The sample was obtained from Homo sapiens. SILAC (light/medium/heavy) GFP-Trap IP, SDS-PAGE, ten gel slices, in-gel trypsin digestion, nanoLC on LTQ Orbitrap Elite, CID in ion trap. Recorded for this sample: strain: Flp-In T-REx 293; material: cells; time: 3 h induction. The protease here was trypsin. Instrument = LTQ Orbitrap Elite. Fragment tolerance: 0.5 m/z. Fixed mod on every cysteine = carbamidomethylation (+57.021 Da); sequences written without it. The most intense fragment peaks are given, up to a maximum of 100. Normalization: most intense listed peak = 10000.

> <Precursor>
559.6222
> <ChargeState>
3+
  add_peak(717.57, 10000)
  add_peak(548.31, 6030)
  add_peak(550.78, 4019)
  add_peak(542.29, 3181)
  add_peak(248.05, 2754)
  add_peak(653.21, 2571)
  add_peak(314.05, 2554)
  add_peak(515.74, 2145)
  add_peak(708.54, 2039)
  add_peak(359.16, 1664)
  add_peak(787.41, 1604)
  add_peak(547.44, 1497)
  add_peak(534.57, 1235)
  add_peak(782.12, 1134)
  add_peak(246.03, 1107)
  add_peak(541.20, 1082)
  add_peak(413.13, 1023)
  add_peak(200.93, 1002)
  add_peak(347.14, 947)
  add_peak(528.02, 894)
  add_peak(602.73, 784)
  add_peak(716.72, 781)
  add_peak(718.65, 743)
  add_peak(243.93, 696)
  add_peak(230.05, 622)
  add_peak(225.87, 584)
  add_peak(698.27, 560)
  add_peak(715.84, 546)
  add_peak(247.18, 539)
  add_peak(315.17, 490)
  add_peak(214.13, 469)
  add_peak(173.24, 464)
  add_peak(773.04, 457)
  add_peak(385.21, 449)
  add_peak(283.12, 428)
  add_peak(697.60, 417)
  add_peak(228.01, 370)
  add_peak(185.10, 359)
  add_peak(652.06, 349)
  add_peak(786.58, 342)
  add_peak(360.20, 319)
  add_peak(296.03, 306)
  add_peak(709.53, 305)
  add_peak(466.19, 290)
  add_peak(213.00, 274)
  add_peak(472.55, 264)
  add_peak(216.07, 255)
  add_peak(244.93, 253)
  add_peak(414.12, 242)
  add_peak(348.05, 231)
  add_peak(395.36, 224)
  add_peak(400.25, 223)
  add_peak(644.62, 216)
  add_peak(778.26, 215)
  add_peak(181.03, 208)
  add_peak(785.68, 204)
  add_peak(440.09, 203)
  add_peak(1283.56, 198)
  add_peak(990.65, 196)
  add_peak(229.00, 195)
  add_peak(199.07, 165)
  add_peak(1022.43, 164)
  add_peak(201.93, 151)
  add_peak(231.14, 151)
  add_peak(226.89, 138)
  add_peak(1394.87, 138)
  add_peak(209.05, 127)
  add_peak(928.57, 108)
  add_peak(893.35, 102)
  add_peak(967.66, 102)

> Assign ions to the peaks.
y2 +K(+4)K(+4) 283.12, y4 +EE 541.20, y6++ +EE 400.25, y7 +E 928.57, y11++ 717.57, y12++ +E 782.12, b2 +NE 243.93, y3-NH3 395.36, y11-H2O++ 708.54, y12-H2O++ 773.04, y12-H2O+++ 515.74, a2 216.07, y10++ or y5-NH3 653.21

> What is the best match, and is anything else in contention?
NEETLR(+6)EEEEEK(+4)K(+4) [99%]

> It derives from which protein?
Small ribosomal subunit protein mS25 (MRPS25, P82663), residues 109 to 121.

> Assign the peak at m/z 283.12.
m/z 283.12 is assigned as y2, that is, the last 2 residues (KK), charge 1+.